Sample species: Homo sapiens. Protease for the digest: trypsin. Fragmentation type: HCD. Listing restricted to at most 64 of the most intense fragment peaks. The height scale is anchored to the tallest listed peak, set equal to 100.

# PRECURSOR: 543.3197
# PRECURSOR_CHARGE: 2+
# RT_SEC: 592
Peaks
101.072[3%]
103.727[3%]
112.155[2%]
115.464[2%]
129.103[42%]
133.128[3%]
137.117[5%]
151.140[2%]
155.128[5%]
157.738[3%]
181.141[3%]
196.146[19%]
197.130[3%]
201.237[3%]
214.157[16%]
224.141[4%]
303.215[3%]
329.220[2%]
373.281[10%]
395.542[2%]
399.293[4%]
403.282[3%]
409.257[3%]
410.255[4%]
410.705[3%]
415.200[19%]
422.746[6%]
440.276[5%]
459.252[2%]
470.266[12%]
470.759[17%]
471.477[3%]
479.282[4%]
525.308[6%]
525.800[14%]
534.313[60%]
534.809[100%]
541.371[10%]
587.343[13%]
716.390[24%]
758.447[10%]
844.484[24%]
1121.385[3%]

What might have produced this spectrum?
- QIKEFHRK: almost certain

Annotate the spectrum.
101.072,a1
129.103,y1-H2O
214.157,a2
224.141,b2-H2O
303.215,y2
422.746,y6++
440.276,y3
470.266,b7++
479.282,y7++
534.313,precursor-H2O++
534.809,precursor-NH3++
587.343,y4
716.390,y5
844.484,y6

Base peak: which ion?
You are looking at precursor-NH3++ at m/z 534.809, which corresponds to the whole peptide after loss of ammonia.

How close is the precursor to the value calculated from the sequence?
The m/z should be 543.3144 in theory, so the error is +9.8 ppm.

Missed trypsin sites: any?
Cleavage was missed after K3 and R7, for a total of 2.

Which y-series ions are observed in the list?
y2, y3, y4, y5, y6 and y7.